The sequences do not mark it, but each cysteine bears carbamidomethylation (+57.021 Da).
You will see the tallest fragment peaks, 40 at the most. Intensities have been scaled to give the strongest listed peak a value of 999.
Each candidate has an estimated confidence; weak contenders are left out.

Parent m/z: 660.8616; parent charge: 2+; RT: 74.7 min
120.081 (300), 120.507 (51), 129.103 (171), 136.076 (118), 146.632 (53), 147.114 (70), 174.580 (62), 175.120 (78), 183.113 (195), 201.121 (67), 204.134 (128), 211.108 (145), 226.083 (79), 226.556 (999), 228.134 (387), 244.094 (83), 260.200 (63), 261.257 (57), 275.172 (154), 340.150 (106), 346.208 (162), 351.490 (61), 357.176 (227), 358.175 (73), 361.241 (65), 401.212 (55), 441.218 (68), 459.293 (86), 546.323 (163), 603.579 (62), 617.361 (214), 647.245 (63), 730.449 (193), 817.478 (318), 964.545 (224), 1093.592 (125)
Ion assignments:
228.134 b2
817.478 y9
120.081 F immonium
357.176 b3
964.545 y10
617.361 y7
183.113 SL-H2O internal
730.449 y8
129.103 y1-H2O
546.323 y6
346.208 y4
275.172 y3
211.108 b2-NH3
204.134 y2
1093.592 y11
340.150 b3-NH3
459.293 y5
244.094 NE internal
226.083 NE-H2O internal
147.114 y1
201.121 SL internal
Likeliest peptide: LNEFSLASLAAGK
Reliability: confident
Molecular formula: C59H97N15O19 | Monoisotopic mass: 1319.7085 Da | Explained intensity: 65% | Backbone bonds with an ion: 11 of 12 | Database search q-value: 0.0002 | Neutral mass: 1319.709 Da

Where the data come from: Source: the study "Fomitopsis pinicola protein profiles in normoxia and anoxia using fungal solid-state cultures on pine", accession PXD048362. This one is from Fomitopsis pinicola. Protease used: trypsin. Data were collected on Orbitrap Exploris 480.